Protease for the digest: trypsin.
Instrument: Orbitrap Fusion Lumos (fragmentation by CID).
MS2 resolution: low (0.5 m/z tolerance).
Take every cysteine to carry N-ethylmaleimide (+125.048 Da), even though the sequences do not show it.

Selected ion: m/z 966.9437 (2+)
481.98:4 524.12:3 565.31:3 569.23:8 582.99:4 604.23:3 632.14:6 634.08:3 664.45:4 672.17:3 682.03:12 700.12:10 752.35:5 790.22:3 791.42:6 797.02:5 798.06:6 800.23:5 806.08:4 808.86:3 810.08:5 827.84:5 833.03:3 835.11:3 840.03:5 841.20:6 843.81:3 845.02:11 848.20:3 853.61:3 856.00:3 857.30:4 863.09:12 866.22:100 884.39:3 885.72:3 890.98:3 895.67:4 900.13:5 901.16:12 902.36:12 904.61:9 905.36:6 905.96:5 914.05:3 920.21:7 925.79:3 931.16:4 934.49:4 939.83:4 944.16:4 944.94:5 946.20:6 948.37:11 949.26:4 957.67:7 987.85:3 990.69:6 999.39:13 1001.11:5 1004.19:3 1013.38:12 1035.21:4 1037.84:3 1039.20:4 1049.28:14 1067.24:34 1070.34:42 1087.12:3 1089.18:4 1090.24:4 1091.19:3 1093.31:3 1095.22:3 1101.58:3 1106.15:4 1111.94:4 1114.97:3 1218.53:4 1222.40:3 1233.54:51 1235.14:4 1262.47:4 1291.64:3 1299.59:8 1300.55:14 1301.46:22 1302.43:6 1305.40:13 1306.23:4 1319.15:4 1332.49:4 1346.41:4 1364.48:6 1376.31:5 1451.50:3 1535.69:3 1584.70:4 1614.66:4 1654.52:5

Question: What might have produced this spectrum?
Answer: SLDCGVYGFPSLSYGSR
Confidence: 99%

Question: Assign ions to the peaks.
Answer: 481.98 y4, 569.23 y5, 582.99 b5-H2O, 672.17 a6, 682.03 b6-H2O or y6, 700.12 b6, 835.11 a7, 845.02 b7-H2O, 848.20 y8-H2O, 863.09 b7, 866.22 y8, 920.21 b8, 1013.38 y9, 1049.28 b9-H2O, 1067.24 b9, 1070.34 y10, 1233.54 y11, 1332.49 y12, 1346.41 b12-H2O, 1364.48 b12, 1451.50 b13, 1614.66 b14

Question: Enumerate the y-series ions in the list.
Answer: y4, y5, y8, y9, y10, y11 and y12.